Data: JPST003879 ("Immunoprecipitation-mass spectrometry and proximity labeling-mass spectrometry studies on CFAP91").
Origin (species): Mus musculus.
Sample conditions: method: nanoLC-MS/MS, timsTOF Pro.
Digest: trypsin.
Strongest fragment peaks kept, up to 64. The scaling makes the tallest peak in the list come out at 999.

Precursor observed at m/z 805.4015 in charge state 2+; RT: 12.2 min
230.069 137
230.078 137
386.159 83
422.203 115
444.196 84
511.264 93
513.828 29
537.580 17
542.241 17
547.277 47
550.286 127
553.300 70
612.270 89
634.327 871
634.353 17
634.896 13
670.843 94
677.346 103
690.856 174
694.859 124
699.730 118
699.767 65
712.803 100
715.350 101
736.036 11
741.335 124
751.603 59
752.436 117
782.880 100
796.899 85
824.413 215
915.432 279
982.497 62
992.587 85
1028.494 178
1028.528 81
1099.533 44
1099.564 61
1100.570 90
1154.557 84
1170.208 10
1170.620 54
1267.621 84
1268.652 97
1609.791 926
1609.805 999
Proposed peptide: (cam)-GDLPAALEASIAC(cam)HK
ID confidence: tentative
Other contenders: GD(cam)LPAALEASIAC(cam)HK (speculative)
Peak annotations, taking the likeliest candidate:
230.069 137 n/a
230.078 137 b2
386.159 83 n/a
422.203 115 b4-H2O
444.196 84 y3
511.264 93 n/a
513.828 29 n/a
537.580 17 n/a
542.241 17 n/a
547.277 47 n/a
550.286 127 y10 2+
553.300 70 PAALEA internal
612.270 89 n/a
634.327 871 y12 2+
634.353 17 n/a
634.896 13 n/a
670.843 94 n/a
677.346 103 n/a
690.856 174 y13 2+
694.859 124 n/a
699.730 118 n/a
699.767 65 n/a
712.803 100 n/a
715.350 101 y6
736.036 11 n/a
741.335 124 n/a
751.603 59 n/a
752.436 117 n/a
782.880 100 n/a
796.899 85 parent-NH3 2+
824.413 215 b8
915.432 279 y8
982.497 62 b10
992.587 85 n/a
1028.494 178 n/a
1028.528 81 y9
1099.533 44 n/a
1099.564 61 y10
1100.570 90 n/a
1154.557 84 n/a
1170.208 10 n/a
1170.620 54 n/a
1267.621 84 y12
1268.652 97 n/a
1609.791 926 n/a
1609.805 999 parent